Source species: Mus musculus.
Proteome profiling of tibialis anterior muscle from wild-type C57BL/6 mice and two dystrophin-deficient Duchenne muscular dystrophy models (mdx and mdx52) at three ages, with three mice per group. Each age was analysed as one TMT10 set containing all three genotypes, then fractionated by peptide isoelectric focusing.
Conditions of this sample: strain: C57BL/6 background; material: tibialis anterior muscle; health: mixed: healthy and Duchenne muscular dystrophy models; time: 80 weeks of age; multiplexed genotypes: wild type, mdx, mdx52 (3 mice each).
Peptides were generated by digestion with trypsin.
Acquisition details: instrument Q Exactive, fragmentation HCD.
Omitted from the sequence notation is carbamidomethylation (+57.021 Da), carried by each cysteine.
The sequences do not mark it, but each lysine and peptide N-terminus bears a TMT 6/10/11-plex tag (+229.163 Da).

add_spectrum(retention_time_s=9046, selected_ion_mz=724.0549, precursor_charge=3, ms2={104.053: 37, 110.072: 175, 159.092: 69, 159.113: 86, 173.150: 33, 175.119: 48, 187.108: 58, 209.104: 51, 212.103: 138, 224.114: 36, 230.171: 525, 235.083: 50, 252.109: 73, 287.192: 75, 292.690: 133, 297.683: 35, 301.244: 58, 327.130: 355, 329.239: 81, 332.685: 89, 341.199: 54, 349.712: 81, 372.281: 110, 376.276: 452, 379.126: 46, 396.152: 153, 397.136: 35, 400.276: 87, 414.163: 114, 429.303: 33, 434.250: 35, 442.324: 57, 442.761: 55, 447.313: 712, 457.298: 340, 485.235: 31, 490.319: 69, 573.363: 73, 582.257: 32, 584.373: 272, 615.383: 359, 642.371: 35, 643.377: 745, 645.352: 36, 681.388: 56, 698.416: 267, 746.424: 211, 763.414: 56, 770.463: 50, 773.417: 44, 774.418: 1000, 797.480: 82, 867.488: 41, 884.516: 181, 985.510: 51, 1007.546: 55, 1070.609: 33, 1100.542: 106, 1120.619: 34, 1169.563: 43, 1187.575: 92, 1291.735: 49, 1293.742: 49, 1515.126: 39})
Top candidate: GIGWMPNDSVSVNHAK (firm, 99%)
Precursor mass error: +1.0 ppm
Backbone bonds with an ion: 14 of 15
Fragment matches: 774.418 = b(5), 643.377 = b(4), 447.313 = y(2), 230.171 = cleaved tag, 376.276 = y(1), 615.383 = a(4), 327.130 = internal PND, 457.298 = b(3), 584.373 = y(3), 698.416 = y(4), 746.424 = a(5), 884.516 = y(6), 110.072 = imm(H), 212.103 = internal PN, 292.690 = y(3)^2, 414.163 = internal PNDS, 372.281 = a(2), 1100.542 = b(8), 1187.575 = b(9), 400.276 = b(2), 159.113 = internal SV-28, 797.480 = y(5), 349.712 = y(4)^2, 287.192 = b(1), 252.109 = internal NH, 159.092 = imm(W), 187.108 = internal SV, 681.388 = y(4)-17, 442.761 = y(6)^2, 341.199 = y(4)-17^2, 985.510 = b(7), 209.104 = internal HA, 1169.563 = b(9)-18, 867.488 = y(6)-17, 104.053 = imm(M), 224.114 = internal NH-28, 434.250 = y(6)-17^2, 1070.609 = y(8), 429.303 = a(3)